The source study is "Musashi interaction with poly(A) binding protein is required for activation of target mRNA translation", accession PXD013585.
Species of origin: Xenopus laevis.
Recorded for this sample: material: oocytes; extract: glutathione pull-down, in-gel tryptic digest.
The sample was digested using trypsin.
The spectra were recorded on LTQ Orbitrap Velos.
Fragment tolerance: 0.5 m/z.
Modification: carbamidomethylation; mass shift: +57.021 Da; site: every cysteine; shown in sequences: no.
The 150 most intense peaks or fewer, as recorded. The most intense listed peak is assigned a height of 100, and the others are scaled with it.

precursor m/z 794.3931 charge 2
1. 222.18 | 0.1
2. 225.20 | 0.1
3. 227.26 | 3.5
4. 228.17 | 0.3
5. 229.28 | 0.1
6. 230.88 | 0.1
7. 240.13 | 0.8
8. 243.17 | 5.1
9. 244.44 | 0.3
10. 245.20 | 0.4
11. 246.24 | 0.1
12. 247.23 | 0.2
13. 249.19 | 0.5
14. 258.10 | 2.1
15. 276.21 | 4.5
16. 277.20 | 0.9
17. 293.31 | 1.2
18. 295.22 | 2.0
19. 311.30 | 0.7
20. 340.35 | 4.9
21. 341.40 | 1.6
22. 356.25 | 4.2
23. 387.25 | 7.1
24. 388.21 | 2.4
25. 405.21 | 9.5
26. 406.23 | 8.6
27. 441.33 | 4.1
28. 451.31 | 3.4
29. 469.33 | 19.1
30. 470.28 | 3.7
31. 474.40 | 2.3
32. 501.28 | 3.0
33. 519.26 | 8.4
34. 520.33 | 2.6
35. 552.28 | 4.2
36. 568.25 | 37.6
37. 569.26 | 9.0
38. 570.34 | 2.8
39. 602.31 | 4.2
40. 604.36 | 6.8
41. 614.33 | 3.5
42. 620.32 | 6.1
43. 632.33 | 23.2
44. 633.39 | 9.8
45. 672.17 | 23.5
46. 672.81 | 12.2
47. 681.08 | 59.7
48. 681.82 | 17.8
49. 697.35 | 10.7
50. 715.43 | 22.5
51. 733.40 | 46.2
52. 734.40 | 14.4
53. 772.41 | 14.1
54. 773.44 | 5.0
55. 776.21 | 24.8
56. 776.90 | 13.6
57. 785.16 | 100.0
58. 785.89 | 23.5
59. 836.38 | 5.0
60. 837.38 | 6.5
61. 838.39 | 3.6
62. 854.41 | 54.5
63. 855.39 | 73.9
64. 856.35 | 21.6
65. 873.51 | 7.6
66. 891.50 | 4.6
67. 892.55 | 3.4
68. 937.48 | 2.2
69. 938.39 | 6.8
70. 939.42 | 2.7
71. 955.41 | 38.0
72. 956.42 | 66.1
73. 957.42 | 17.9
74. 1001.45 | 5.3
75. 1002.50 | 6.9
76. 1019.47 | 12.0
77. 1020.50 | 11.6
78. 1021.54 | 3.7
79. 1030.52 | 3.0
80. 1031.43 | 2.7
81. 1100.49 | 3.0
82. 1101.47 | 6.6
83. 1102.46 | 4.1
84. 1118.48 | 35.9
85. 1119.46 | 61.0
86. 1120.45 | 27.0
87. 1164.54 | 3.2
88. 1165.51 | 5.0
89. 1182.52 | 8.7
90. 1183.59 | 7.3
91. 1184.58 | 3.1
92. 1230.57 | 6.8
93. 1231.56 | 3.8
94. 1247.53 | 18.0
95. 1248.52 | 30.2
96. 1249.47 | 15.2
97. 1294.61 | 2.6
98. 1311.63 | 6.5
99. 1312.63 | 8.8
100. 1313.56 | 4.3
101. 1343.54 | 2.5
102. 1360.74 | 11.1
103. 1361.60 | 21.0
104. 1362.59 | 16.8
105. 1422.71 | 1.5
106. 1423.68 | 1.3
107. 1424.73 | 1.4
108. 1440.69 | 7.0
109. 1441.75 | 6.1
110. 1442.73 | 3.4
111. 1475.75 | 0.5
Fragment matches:
  276.21 y2+ +EK
  405.21 y3+ +E
  568.25 y4+ +Y
  697.35 y5+ +Q(deam)
  855.39 y7+ +GT
  956.42 y8+ +T
  1119.46 y9+ +Y
  1248.52 y10+ +E
  1361.60 y11+ +L
  681.08 y11++
  227.26 b2+ +LL
  340.35 b3+ +L
  469.33 b4+ +E
  632.33 b5+ +Y
  733.40 b6+ +T
  891.50 b8+ +GT
  1183.59 b10+ +Q(deam)Y
  1312.63 b11+ +E
  258.10 y2-H2O+
  387.25 y3-H2O+
  837.38 y7-H2O+
  938.39 y8-H2O+
  1101.47 y9-H2O+
  1230.57 y10-H2O+
  1343.54 y11-H2O+
  451.31 b4-H2O+
  614.33 b5-H2O+
  715.43 b6-H2O+
  772.41 b7-H2O+
  873.51 b8-H2O+
  1002.50 b9-H2O+
  1165.51 b10-H2O+
  1294.61 b11-H2O+
  441.33 a4+
  604.36 a5+
  785.16 parent-H2O++
  470.28 b4+ isotope
  569.26 y4+ isotope
  633.39 b5+ isotope
  734.40 b6+ isotope
  773.44 b7-H2O+ isotope
  856.35 y7+ isotope
  892.55 b8+ isotope
  957.42 y8+ isotope
  1120.45 y9+ isotope
  1184.58 b10+ isotope
  1249.47 y10+ isotope
  1313.56 b11+ isotope
  1362.59 y11+ isotope
Match: LLLEYTGTQ(deam)YEEK
Probability: 85%
Other possibilities: nothing close
Formula: C72H110N14O26
Matched intensity: 66%
Neutral mass: 1586.772 Da
Stretches of unproven order: G7-T8, E12-K13